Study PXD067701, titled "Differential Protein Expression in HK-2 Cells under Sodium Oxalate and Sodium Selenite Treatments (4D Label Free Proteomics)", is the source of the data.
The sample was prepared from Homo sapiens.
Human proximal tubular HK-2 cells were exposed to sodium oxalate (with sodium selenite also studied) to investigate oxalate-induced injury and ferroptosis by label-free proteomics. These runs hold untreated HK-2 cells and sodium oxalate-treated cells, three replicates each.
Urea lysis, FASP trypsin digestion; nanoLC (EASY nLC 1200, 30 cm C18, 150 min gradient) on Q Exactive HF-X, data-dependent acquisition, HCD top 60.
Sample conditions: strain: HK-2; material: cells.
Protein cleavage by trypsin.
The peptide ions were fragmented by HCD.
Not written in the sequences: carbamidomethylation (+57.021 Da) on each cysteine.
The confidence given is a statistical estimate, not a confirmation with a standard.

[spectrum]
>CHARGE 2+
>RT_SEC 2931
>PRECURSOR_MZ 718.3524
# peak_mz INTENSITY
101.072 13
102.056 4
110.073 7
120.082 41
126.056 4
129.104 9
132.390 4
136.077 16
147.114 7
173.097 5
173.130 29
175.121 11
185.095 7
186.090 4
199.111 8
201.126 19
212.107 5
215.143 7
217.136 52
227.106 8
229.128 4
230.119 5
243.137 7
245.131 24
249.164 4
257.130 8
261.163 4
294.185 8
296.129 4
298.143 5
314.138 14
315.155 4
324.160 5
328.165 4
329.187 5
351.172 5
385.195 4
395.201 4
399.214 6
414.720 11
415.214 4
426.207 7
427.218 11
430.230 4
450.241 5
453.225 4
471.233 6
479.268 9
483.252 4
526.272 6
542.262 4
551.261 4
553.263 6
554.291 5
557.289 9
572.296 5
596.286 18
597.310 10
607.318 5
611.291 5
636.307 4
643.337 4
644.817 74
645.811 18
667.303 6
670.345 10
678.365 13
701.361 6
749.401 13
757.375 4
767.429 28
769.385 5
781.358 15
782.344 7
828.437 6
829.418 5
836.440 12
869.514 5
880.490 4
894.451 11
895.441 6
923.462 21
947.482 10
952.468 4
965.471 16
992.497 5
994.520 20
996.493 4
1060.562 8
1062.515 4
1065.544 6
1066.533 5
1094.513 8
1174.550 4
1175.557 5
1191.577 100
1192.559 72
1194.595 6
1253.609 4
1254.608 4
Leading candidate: FPPEAINNFCAR
P(correct): 99%
Next best: none
Molecular formula: C64H94N18O18S
Precursor error: +13.1 ppm
Protein: Glutamine--tRNA ligase (QARS1, P47897)
Protein's organism: Homo sapiens
Order not shown by the fragments: F9-A11
Peak assignments: 102.06 = imm. E, 120.08 = imm. F, 175.12 = y1, 217.14 = a2, 229.13 = y2-NH3, 245.13 = b2, 298.14 = PEA internal, 324.16 = PPE internal, 453.23 = b4-H2O, 471.23 = b4, 542.26 = b5, 553.26 = y4, 596.29 = y10++, 636.31 = y11-NH3++, 644.82 = y11++, 667.30 = y5, 769.39 = b7, 781.36 = y6, 894.45 = y7, 965.47 = y8, 1094.51 = y9, 1174.55 = y10-NH3, 1175.56 = y10-NH3 isotope, 1191.58 = y10